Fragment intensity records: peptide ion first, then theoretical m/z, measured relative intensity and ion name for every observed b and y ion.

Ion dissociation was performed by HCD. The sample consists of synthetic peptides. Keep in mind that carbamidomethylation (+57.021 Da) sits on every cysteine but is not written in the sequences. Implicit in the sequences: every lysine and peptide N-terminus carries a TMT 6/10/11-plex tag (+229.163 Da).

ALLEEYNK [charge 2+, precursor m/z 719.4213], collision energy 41
(301.207 1.000) = b1;
(376.276 0.230) = y1;
(414.291 0.720) = b2;
(490.319 0.190) = y2;
(527.375 0.330) = b3;
(653.382 0.170) = y3;
(656.418 0.330) = b4;
(782.425 0.120) = y4;
(785.461 0.280) = b5;
(911.467 0.090) = y5;
(948.524 0.030) = b6;
(1024.551 0.070) = y6;
(1137.635 0.040) = y7

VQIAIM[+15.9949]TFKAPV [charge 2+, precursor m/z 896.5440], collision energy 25
(215.139 0.020) = y2;
(329.239 0.020) = b1;
(457.297 0.120) = b2;
(570.381 0.130) = b3;
(641.418 0.100) = b4;
(643.434 0.060) = y4;
(753.960 0.340) = b9^2+;
(789.478 1.000) = b10^2+;
(790.502 0.040) = y5;
(838.005 0.020) = b11^2+;
(891.550 0.050) = y6;
(901.538 0.030) = b6;
(1002.586 0.020) = b7;
(1038.586 0.080) = y7;
(1151.670 0.060) = y8;
(1222.707 0.100) = y9;
(1335.791 0.070) = y10;
(1577.949 0.010) = b10

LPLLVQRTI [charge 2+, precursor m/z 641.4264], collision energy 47
(132.102 0.040) = y1;
(233.150 0.110) = y2;
(343.254 1.000) = b1;
(389.251 0.100) = y3;
(440.307 0.150) = b2;
(517.309 0.090) = y4;
(553.391 0.630) = b3;
(616.378 0.130) = y5;
(666.475 0.460) = b4;
(729.462 0.130) = y6;
(765.544 0.100) = b5;
(842.546 0.060) = y7;
(893.602 0.030) = b6;
(939.599 0.430) = y8

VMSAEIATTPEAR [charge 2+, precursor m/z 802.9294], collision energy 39
(175.119 0.630) = y1;
(246.156 0.820) = y2;
(329.239 0.860) = b1;
(460.279 0.460) = b2;
(472.251 0.330) = y4;
(547.311 0.320) = b3;
(573.299 0.100) = y5;
(618.348 0.240) = b4;
(674.347 0.090) = y6;
(745.384 0.190) = y7;
(747.391 1.000) = b5;
(858.468 0.230) = y8;
(860.475 0.330) = b6;
(931.512 0.280) = b7;
(987.511 0.100) = y9;
(1032.560 0.100) = b8;
(1058.548 0.110) = y10;
(1145.580 0.190) = y11;
(1276.620 0.290) = y12

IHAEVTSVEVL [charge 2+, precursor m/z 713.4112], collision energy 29
(132.102 0.030) = y1;
(231.170 0.070) = y2;
(343.254 0.010) = b1;
(360.213 0.020) = y3;
(390.234 0.070) = b5^2+;
(440.758 0.120) = b6^2+;
(480.313 0.010) = b2;
(484.274 0.150) = b7^2+;
(533.808 0.060) = b8^2+;
(551.350 0.010) = b3;
(598.330 1.000) = b9^2+;
(647.864 0.120) = b10^2+;
(680.393 0.040) = b4;
(779.461 0.060) = b5;
(880.509 0.050) = b6;
(967.541 0.040) = b7;
(1066.609 0.040) = b8;
(1195.652 0.070) = b9

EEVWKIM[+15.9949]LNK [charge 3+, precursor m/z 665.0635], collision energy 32
(359.213 0.324) = b1;
(376.276 0.297) = y1;
(488.255 0.487) = b2;
(490.319 0.378) = y2;
(565.834 1.000) = b5^2+;
(587.324 0.378) = b3;
(603.403 0.432) = y3;
(610.894 0.108) = y6^2+;
(622.376 0.865) = b6^2+;
(695.894 0.270) = b7^2+;
(703.933 0.189) = y7^2+;
(750.438 0.189) = y4;
(752.436 0.108) = b8^2+;
(753.468 0.162) = y8^2+;
(773.403 0.189) = b4;
(809.457 0.135) = b9^2+;
(817.989 0.189) = y9^2+;
(863.522 0.108) = y5;
(1130.661 0.054) = b5;
(1243.745 0.054) = b6

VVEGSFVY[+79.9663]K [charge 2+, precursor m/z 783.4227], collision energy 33
(329.239 1.000) = b1;
(376.276 0.480) = y1;
(428.307 0.650) = b2;
(557.350 0.650) = b3;
(614.371 0.160) = b4;
(619.305 0.360) = y2;
(701.403 0.220) = b5;
(718.374 0.210) = y3;
(848.472 0.190) = b6;
(865.442 0.250) = y4;
(947.540 0.190) = b7;
(952.474 0.150) = y5;
(1009.496 0.440) = y6;
(1138.538 0.140) = y7;
(1190.570 0.090) = b8;
(1237.607 0.360) = y8

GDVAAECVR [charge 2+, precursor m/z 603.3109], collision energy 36
(175.119 0.750) = y1;
(274.187 0.060) = y2;
(287.192 0.040) = b1;
(402.219 0.810) = b2;
(434.218 0.420) = y3;
(501.287 0.250) = b3;
(572.324 0.610) = b4;
(634.298 0.150) = y5;
(643.361 0.600) = b5;
(705.335 0.230) = y6;
(772.404 0.880) = b6;
(804.403 1.000) = y7;
(919.430 0.100) = y8;
(932.435 0.540) = b7

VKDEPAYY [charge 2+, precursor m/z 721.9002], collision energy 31
(182.081 0.030) = y1;
(329.239 0.040) = b1;
(345.145 0.090) = y2;
(465.787 0.500) = b4^2+;
(513.234 0.070) = y4;
(514.313 0.220) = b5^2+;
(549.832 1.000) = b6^2+;
(631.363 0.700) = b7^2+;
(642.277 0.030) = y5;
(686.497 0.020) = b2;
(801.523 0.150) = b3;
(930.566 0.120) = b4;
(1098.656 0.090) = b6;
(1114.562 0.050) = y7;
(1261.719 0.010) = b7